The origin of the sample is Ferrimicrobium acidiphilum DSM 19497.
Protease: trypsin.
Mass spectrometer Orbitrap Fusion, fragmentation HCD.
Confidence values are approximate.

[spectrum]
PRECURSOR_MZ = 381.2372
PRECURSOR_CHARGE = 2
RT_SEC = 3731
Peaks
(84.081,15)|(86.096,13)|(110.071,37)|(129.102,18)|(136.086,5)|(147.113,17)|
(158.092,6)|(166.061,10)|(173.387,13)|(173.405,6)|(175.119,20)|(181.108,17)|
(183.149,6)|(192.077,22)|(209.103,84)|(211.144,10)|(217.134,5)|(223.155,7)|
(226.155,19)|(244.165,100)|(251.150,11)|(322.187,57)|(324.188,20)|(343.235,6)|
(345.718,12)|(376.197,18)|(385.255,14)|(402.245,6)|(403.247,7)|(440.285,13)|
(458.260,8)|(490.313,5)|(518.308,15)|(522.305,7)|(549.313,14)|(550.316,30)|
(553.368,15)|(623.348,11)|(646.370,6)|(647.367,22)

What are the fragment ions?
84.081 imm(K-17)
86.096 imm(L/I)
110.071 imm(H)
129.102 y1-18
147.113 y1
181.108 a2
183.149 internal-LP-28
209.103 b2
211.144 internal-LP
223.155 internal-HL-28
226.155 y2-18
244.165 y2
251.150 internal-HL
322.187 b3
343.235 y3
345.718 y6^2
440.285 y4
490.313 a5
518.308 b5
553.368 y5

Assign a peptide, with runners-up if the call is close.
AHLPVPK
Posterior probability: 0.99

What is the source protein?
Putative ABC transporter-binding protein (FEAC_27220, A0A0D8FQH5), residues 178 to 184.

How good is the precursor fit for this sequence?
The theoretical value, m/z 381.2371, yields a relative error of +0.4 ppm.

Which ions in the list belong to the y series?
y1, y2, y3, y4, y5 and y6.